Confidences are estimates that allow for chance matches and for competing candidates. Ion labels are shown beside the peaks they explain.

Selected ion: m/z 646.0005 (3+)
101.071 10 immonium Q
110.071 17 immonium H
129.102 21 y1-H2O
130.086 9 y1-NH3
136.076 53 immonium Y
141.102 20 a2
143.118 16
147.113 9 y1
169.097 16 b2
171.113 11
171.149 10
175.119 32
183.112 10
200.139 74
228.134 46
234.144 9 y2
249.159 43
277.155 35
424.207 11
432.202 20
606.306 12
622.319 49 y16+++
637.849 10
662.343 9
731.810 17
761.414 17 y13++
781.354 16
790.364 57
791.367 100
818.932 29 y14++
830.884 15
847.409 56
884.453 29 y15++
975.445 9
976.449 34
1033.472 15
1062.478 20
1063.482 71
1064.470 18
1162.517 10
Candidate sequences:
1. APMDSHGLRPVLHYQSK, probability 90%
Formula: C85H134N26O24S; Theoretical neutral mass: 1934.9785 Da; Mass error: +0.6 ppm; Bonds covered: 6 of 16; Protein: Integrin alpha-5 (Itga5, P11688); Location: 619-635; Organism: Mus musculus; Order not shown by the fragments: S5-Q15
Probable second peptide in the scan: NLSGQPNFPC[Carbamidomethyl]R (2+, m/z 645.31): y1 175.119, b2 228.134, y3 432.202, y6 790.364, y8 975.445, y9 1062.478

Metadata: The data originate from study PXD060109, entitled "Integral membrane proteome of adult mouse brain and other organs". Taxon: Mus musculus. Conditions of this sample: genotype: wild type; material: bladder; extract: integral membrane fraction (carbonate-extracted); time: adult. Digestion enzyme: trypsin.